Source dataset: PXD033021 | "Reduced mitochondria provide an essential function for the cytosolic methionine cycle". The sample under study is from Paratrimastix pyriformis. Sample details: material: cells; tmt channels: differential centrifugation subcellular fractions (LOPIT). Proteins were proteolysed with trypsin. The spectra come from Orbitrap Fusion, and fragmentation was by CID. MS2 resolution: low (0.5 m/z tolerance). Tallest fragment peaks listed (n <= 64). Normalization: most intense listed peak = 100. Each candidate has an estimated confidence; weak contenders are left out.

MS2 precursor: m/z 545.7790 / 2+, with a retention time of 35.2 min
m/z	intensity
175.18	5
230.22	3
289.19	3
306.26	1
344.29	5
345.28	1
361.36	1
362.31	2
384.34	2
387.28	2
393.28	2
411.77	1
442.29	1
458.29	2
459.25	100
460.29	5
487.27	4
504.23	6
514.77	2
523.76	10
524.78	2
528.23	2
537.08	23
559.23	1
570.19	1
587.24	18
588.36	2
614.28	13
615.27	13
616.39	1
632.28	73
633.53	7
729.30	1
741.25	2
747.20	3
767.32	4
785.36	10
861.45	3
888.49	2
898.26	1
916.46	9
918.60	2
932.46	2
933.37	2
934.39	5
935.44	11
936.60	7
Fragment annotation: 175.18: y1 +R, 504.23: y4 +PTM, 632.28: y5 +Q, 747.20: y6 +D, 344.29: b1 +(tmt)-N, 459.25: b2 +D, 587.24: b3 +Q, 785.36: b5 +PT, 916.46: b6 +M, 289.19: y2-NH3, 487.27: y4-NH3, 614.28: y5-H2O, 615.27: y5-NH3, 767.32: b5-H2O, 559.23: a3, 888.49: a6, 537.08: prec-H2O 2+, 460.29: b2 iso1, 588.36: b3 iso1, 616.39: y5-NH3 iso1
Candidate peptides: {"(tmt)-NDQPTMR": "near certain"}
PTMs: a TMT 6/10/11-plex tag on the N-terminus
Chemical formula: C41[13C]4H76N13[15N]O15S
Error: -0.5 ppm
Explained intensity: 79%
Cleavages seen: 5 of 6
Measured neutral mass: 1089.543 Da
Order not shown by the fragments: P4-T5